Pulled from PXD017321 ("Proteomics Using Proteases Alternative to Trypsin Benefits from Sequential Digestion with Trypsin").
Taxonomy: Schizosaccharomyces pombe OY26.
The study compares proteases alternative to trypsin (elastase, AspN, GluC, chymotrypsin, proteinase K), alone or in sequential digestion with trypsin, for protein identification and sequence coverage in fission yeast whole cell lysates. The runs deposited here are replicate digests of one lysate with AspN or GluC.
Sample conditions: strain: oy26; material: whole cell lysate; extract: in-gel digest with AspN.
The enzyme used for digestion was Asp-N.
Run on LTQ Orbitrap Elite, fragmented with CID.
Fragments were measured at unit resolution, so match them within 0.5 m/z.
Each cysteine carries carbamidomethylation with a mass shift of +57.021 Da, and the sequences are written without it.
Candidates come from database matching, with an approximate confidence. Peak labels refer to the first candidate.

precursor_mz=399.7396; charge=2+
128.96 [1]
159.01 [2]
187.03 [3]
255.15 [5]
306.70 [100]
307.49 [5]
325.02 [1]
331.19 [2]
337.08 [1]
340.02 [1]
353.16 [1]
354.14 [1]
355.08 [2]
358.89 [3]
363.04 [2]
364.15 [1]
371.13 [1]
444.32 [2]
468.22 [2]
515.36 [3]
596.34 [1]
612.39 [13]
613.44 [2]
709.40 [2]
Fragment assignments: y3 (331.19), y4 (444.32), y5 (515.36), y6 (612.39), y6++ (306.70), b2 (187.03), b4 (355.08), b5 (468.22), b6 (596.34), b7 (709.40), a2 (159.01), y6 isotope (613.44)
Peptide: DAPALKLA
Probability correct: 0.99
Elemental formula: C36H63N9O11; Monoisotopic mass: 797.4647 Da; Intensity explained: 85%; Backbone bonds with an ion: 6 of 7; Source protein: Calcium-transporting ATPase 1 (pmr1, O59868); Protein positions: 631-638; Order not fixed by the main ion series: D1-A2